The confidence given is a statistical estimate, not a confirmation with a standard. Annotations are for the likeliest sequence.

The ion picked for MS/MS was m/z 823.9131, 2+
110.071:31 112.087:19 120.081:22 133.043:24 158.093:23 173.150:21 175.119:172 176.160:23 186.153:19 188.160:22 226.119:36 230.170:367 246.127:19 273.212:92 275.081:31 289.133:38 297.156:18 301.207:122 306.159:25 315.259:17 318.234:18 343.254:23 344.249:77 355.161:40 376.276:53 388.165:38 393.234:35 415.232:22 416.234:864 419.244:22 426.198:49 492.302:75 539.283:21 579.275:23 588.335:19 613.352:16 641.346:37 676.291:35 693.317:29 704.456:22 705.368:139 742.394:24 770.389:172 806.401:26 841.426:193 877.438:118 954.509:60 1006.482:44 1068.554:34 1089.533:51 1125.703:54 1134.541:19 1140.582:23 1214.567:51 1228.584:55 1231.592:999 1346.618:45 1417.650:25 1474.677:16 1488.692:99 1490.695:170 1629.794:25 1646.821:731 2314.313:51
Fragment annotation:
* 175.12 = y1+
* 306.16 = y2+
* 419.24 = y3+
* 579.28 = y4+
* 693.32 = y5+
* 806.40 = y6+
* 877.44 = y7+
* 1006.48 = y8+
* 1134.54 = y9+
* 1231.59 = y10+
* 1346.62 = y11+
* 301.21 = b1+
* 416.23 = b2+
* 641.35 = b4+
* 770.39 = b5+
* 841.43 = b6+
* 954.51 = b7+
* 1068.55 = b8+
* 1228.58 = b9+
* 158.09 = y1-NH3+
* 289.13 = y2-NH3+
* 676.29 = y5-NH3+
* 1214.57 = y10-NH3+
* 273.21 = a1+
* 613.35 = a4+
* 742.39 = a5+
* 1646.82 = parent+
* 226.12 = internal PQ
* 275.08 = internal NC(cam)
* 355.16 = internal PQE
* 388.17 = internal INC(cam)
* 426.20 = internal PQEA
* 539.28 = internal PQEAI
* 112.09 = imm R-NH3
* 133.04 = imm C(cam)
* 230.17 = intact tag
Rank 1: (tmt)-ADPQEAINC(cam)LMR
Match confidence: 0.99
Modifications: a TMT 6/10/11-plex tag on the N-terminus and carbamidomethylation on C9
Matched intensity: 80%
Bond coverage: 11 of 11
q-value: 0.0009
Protein: Alpha-soluble NSF attachment protein (NAPA, P54920)
Position in protein: 95-106
Taxon: Homo sapiens
Precursor neutral mass: 1645.812 Da

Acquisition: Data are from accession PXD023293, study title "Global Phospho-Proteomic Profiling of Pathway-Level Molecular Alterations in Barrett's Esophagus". This sample is of Homo sapiens origin. Conditions of this sample: material: esophageal biopsy; multiplexed: Barrett's esophagus, paired adjacent normal and non-Barrett's control biopsies. Peptides were generated by digestion with trypsin. Analysis was carried out on Q Exactive HF-X. These are deconvoluted peaks, so an ion of higher charge, the precursor included, can appear at its 1+ m/z.